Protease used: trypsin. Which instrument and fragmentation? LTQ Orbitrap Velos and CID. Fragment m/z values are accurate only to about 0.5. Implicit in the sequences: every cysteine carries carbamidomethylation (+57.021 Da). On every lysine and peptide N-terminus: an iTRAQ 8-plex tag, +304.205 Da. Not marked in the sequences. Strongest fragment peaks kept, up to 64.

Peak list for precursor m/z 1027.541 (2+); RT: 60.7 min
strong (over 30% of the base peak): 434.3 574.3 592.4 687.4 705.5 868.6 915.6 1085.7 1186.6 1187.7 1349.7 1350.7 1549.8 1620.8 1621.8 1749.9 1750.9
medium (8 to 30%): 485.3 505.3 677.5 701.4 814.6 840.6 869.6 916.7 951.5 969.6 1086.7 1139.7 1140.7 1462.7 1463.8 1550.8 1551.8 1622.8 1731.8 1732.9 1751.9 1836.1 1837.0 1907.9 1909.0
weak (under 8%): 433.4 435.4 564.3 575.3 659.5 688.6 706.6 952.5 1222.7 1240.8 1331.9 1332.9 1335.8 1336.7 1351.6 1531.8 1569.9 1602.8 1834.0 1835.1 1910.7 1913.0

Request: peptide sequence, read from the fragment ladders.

The precursor sits at m/z 1027.541 with charge 2+, so the neutral mass is 2053.067 Da.

With water plus a proton (19.018) as the starting point, the y ladder from the C-terminus reads:
y(n) 485.3: +466.3 = an open gap
y(n) 701.4: +216.1 = maybe D + T, or E + S; order not shown
y(n) 814.6: +113.2 = L/I
y(n) 915.6: +101.0 = T
y(n) 1085.7: +170.1 = maybe A + V, or G + L/I; order not shown
y(n) 1186.6: +100.9 = T
y(n) 1349.7: +163.1 = Y
y(n) 1462.7: +113.0 = L/I
y(n) 1549.8: +87.1 = S
y(n) 1620.8: +71.0 = A
MH+ exceeds the last y ion by 433.3, corresponding to E with the terminal +304.21

From the N-terminus, the b series, with one proton (1.007) as its origin:
b1 434.3: +433.3 = E with the terminal +304.21
b2 505.3: +71.0 = A
b3 592.4: +87.1 = S
b4 705.5: +113.1 = L/I
b5 868.6: +163.1 = Y
b6 969.6: +101.0 = T
b8 1139.7: +170.1 = maybe A + V, or G + L/I; order not shown
b9 1240.8: +101.1 = T
b(n) 1569.9: +329.1 = an open gap
b(n) 1732.9: +163.0 = Y
From: last b ion; to: whole peptide (MH+ - H2O); difference: 303.2 = maybe F + R, or M(+15.99) + R; order not shown

So far the sequence reads EASLYT<gap 170.1>TL<gap 216.1>Y<gap 303.2>, with masses in place of the unread parts. Each L may be isoleucine.

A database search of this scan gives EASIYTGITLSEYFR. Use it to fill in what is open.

Gap 170.1 -> GI (170.106)
Gap 216.1 -> SE (216.075)
Gap 303.2 -> FR (303.170)
Peptide mass: 2053.067 Da (calculated).

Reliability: near certain, 99%
Assignments:
  434.3 b1
  435.4 b1 13C
  485.3 y3
  505.3 b2
  564.3 a3
  574.3 b3-H2O
  592.4 b3
  677.5 a4
  687.4 b4-H2O
  688.6 b4-H2O 13C
  701.4 y5
  705.5 b4
  706.6 b4 13C
  814.6 y6
  840.6 a5
  868.6 b5
  869.6 b5 13C
  915.6 y7
  916.7 y7 13C
  951.5 b6-H2O
  969.6 b6
  1085.7 y9
  1086.7 y9 13C
  1139.7 b8
  1140.7 b8 13C
  1186.6 y10
  1187.7 y10 13C
  1222.7 b9-H2O
  1240.8 b9
  1335.8 b10-H2O
  1336.7 b10-NH3
  1349.7 y11
  1350.7 y11 13C
  1462.7 y12
  1463.8 y12 13C
  1531.8 y13-H2O
  1549.8 y13
  1550.8 y13 13C
  1569.9 b12
  1602.8 y14-H2O
  1620.8 y14
  1621.8 y14 13C
  1732.9 b13